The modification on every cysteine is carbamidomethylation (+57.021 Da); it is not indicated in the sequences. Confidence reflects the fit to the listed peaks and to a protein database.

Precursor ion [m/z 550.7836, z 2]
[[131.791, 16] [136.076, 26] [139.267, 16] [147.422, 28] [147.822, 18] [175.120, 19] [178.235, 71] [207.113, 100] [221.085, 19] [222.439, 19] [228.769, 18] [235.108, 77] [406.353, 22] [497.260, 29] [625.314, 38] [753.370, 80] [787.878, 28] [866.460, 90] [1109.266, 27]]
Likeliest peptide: AYLQQNAHR (prob. 99%)
Molecular formula: C47H73N17O14 | Calculated monoisotopic mass: 1099.5523 Da | Precursor mass error: +0.3 ppm | Explained intensity: 62% | Bonds covered: 5 of 8 | Observed mass: 1099.553 Da
Interpreted peaks:
- 175.120: y1
- 497.260: y4
- 625.314: y5
- 753.370: y6
- 866.460: y7
- 235.108: b2
- 207.113: a2
- 136.076: immonium Y

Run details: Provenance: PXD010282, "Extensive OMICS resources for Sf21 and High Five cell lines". The study's record names Spodoptera frugiperda and Trichoplusia ni. Sample details: strain: High Five; material: cells; extract: tryptic peptides, high pH reversed-phase prefractionated; method: MaxQuant Andromeda peak list, HCD FTMS. The proteins had been digested by trypsin. Note that fragments of known charge are reported as if singly charged.